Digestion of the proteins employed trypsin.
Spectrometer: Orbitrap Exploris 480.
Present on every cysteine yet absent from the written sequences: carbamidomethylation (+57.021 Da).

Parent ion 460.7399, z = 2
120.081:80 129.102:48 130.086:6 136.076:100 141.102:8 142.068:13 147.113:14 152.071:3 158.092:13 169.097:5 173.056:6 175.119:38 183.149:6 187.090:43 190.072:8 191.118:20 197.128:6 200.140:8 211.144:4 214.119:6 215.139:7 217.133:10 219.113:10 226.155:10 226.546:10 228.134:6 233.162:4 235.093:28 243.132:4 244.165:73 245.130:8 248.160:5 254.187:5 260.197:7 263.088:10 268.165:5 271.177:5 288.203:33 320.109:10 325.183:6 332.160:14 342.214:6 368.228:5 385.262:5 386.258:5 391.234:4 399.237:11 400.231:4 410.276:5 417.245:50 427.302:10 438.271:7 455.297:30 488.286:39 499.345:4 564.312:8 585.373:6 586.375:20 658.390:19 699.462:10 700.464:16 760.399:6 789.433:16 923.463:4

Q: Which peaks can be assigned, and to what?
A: 120.081 = imm(F) | 129.102 = y1-18 | 130.086 = y1-17 | 147.113 = y1 | 226.155 = y2-18 | 235.093 = a2 | 244.165 = y2 | 263.088 = b2 | 268.165 = int GIP | 320.109 = b3 | 391.234 = y3 | 488.286 = y4 | 658.390 = y6 | 789.433 = y7

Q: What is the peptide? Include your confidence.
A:
* MMGIPFPK 99%

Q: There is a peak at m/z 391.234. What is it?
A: For m/z 391.234, the assignment is y3: the last 3 residues (FPK), charge 1+.

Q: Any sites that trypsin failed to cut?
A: No site was missed.